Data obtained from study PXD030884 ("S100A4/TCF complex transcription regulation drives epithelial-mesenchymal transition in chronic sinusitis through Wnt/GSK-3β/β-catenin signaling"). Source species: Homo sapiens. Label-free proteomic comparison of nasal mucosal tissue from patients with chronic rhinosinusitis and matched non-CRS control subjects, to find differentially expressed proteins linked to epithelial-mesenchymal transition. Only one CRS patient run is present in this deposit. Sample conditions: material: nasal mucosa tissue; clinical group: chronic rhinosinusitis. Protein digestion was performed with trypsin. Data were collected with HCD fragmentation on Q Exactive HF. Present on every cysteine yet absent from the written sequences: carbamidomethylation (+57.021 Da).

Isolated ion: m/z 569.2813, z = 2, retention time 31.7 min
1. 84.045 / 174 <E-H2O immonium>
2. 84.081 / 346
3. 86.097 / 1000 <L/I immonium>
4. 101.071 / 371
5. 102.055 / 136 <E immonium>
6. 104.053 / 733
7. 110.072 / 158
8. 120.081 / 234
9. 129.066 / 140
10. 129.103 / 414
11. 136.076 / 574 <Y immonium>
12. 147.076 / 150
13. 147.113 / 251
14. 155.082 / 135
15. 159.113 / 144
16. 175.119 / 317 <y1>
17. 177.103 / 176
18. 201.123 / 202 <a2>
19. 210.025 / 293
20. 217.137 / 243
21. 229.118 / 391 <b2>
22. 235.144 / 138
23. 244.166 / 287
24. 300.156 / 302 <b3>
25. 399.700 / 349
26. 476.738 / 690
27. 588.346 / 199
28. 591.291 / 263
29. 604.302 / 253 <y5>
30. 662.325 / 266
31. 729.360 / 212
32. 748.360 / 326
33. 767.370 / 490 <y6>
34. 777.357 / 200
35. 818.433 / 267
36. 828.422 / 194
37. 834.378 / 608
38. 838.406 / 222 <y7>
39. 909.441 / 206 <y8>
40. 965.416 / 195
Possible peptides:
1) LDAAYEVNSR	99%
Mods: none | Theoretical neutral mass: 1136.5462 Da | Precursor error: +1.6 ppm | Bond coverage: 5 of 9 | From protein: Stromelysin-2 (MMP10, P09238) | Residues the ladder does not order: L1-D2, E6-S9